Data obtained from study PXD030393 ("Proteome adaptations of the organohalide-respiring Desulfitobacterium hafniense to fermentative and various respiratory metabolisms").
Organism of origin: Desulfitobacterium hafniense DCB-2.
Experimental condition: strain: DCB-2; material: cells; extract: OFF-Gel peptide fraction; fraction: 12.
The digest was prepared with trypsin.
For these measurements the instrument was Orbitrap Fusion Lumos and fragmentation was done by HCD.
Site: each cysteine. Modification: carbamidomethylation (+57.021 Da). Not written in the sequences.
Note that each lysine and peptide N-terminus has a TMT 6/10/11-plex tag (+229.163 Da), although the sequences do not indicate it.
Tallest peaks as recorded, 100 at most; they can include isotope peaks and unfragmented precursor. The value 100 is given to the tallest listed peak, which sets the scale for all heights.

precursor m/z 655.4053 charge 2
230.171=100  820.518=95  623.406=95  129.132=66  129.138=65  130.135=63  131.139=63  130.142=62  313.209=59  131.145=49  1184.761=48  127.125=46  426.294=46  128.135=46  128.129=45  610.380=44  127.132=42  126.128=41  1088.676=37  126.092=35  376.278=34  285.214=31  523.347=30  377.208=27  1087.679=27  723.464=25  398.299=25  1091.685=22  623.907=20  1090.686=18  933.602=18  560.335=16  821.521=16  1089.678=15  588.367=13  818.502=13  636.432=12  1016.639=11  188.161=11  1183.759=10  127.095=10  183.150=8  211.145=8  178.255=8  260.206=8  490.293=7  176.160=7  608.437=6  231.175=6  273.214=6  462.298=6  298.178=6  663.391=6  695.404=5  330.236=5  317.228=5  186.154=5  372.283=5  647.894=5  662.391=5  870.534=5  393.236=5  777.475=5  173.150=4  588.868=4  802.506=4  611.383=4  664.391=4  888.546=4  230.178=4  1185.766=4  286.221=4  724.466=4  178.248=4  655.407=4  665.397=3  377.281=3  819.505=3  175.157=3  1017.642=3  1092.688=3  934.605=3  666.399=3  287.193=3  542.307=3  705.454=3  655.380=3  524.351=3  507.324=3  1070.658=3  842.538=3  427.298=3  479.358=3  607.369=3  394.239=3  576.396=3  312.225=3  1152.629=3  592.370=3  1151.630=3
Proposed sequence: M[Oxidation]LPLSFK
Confidence in the match: firm, 99%
Mods: oxidation on M1
Molecular formula: C56[13C]8H106N10[15N]2O14S
Intensity explained: 67%
From protein: ATPase (Dhaf_4450, B8FVQ3)
Protein positions: 140-146
Observed mass: 1308.796 Da
Stretches of unproven order: none
Peaks accounted for: tag reporter = 126.13, tag reporter = 127.13, tag reporter = 127.13, tag reporter = 128.13, tag reporter = 128.14, tag reporter = 129.13, tag reporter = 129.14, tag reporter = 130.14, tag reporter = 130.14, tag reporter = 131.14, tag reporter = 131.15, tag ion = 230.17, tag ion isotope = 231.18, internal PLS = 298.18, y1 = 376.28, b1 = 377.21, y1 isotope = 377.28, b2-CH4SO = 426.29, b2-CH4SO isotope = 427.30, a2 = 462.30, b2 = 490.29, y2 = 523.35, y2 isotope = 524.35, y3-H2O = 592.37, y3 = 610.38, y3 isotope = 611.38, parent-CH4SO^2+ = 623.41, parent-CH4SO^2+ isotope = 623.91, b4-CH4SO = 636.43, parent^2+ = 655.41, y4-H2O = 705.45, y4 = 723.46, y4 isotope = 724.47, y5-H2O = 802.51, y5 = 820.52, y5 isotope = 821.52, b6-CH4SO = 870.53, y6 = 933.60, y6 isotope = 934.61